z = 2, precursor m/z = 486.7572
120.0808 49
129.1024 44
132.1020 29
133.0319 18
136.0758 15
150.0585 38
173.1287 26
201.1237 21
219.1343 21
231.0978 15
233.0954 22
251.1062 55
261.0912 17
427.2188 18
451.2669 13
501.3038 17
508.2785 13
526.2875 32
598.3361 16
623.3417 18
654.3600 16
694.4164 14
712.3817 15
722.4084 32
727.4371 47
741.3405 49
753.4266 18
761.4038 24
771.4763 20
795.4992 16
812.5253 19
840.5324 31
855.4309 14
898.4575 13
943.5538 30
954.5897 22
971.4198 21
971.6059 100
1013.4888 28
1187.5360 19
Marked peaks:
| m/z | ion |
|---|---|
| 150.06 | y1+ |
| 233.10 | y2-H2O+ |
| 251.11 | y2+ |
| 427.22 | int PLSE |
| 508.28 | b5-H2O+ |
| 526.29 | b5+ |
| 623.34 | b6+ |
| 694.42 | a7+ |
| 722.41 | b7+ |
| 855.43 | y8-H2O+ |
Best hit: VPLSEPVTM
Reliability: 99%
Modifications: none
Error: +0.1 ppm
Bonds covered: 4 of 8
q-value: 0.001
Protein match: RNA helicase aquarius (AQR, O60306)
Position in protein: 236-244
Measured neutral mass: 971.500 Da
Order not shown by the fragments: V1-E5

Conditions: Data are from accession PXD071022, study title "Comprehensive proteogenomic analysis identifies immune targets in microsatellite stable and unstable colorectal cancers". Derived from Homo sapiens. Sample conditions: material: primary tumor tissue (large intestine); clinical group: colorectal adenocarcinoma; extract: HLA class I peptides (W6/32 immunoprecipitation). The workflow contained no protease digestion step. Measurements were performed with Orbitrap Ascend as the instrument.